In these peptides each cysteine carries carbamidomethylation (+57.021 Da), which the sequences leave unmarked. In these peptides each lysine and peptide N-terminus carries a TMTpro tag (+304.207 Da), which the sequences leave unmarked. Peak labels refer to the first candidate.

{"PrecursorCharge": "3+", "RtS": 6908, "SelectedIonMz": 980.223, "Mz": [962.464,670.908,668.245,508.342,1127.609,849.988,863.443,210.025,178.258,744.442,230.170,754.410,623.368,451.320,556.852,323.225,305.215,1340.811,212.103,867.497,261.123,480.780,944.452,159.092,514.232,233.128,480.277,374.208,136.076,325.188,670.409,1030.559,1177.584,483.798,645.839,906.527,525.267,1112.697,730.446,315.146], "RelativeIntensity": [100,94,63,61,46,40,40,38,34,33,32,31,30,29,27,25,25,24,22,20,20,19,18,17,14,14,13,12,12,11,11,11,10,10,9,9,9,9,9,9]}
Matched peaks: 451.320 y1 +K, 508.342 y2 +G, 623.368 y3 +D, 754.410 y4 +M, 867.497 y5 +L, 1030.559 y6 +Y, 1127.609 y7 +P, 1112.697 b4, 556.852 b4^2, 1340.811 b6 +LD, 670.908 b6^2, 744.442 b7^2 +F, 849.988 b9^2 +PN, 906.527 b10^2 +L, 212.103 internal PN, 233.128 internal PY-CO, 261.123 internal PY, 325.188 internal PNL, 374.208 internal LPY, 136.076 immonium Y, 305.215 tag ion
Top hit: FKLDLDFPNLPYLMDGK - 99%
Modifications: only the fixed ones
Elemental formula: C120[13C]21H219N23[15N]6O35S
Monoisotopic mass: 2937.6496 Da
Explained intensity: 55%
Backbone bonds with an ion: 11 of 16
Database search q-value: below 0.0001
From protein: Glutathione S-transferase Mu 5 (Gstm5, P48774)
Protein positions: 54-70

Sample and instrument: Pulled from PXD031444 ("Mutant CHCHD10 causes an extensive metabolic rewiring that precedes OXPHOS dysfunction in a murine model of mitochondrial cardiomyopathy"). The sample derives from Mus musculus. Sample details: material: heart. Enzymatic digestion was performed using trypsin. Which instrument and fragmentation? Orbitrap Fusion Lumos and HCD.